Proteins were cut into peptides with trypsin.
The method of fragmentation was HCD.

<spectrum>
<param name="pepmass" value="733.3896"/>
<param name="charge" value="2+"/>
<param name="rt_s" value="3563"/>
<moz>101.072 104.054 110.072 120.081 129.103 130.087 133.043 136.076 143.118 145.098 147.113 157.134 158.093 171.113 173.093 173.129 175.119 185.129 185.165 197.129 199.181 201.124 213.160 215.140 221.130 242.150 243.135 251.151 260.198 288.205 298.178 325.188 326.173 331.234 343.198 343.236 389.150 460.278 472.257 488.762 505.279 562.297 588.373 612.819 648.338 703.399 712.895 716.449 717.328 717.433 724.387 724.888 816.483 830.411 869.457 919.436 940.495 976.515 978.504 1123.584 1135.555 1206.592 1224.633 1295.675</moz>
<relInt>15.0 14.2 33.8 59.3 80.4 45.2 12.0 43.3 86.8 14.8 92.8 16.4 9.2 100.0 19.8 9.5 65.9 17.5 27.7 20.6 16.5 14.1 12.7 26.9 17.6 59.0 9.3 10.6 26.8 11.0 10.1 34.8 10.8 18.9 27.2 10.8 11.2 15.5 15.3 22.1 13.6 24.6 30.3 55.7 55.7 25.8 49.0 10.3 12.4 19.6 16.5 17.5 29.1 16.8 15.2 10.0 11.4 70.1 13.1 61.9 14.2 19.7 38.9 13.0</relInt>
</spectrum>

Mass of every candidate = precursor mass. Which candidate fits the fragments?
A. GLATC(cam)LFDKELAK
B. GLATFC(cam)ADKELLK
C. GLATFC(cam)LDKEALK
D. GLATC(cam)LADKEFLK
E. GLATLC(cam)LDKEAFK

Option C. Series b and y, matched ions: 15 for A, 15 for B, 20 for C, 12 for D and 10 for E.

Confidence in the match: firm
Assignments: 120.081: Imm-F | 129.103: y1-H2O | 130.087: y1-NH3 | 133.043: Imm-C(cam) | 143.118: a2 | 145.098: internal AT-CO | 147.113: y1 | 157.134: internal LA-CO | 171.113: b2 | 173.093: internal AT | 185.129: internal LA | 242.150: b3 | 260.198: y2 | 325.188: b4-H2O | 331.234: y3 | 343.198: b4 | 389.150: internal C(cam)LD | 460.278: y4 | 472.257: b5-H2O | 488.762: y8^2 | 562.297: y9^2 | 588.373: y5 | 612.819: y10^2 | 648.338: y11^2 | 703.399: y6 | 724.387: p-H2O^2 | 724.888: p-H2O^2 iso1 | 816.483: y7 | 976.515: y8 | 1123.584: y9 | 1135.555: b10 | 1206.592: b11 | 1224.633: y10 | 1295.675: y11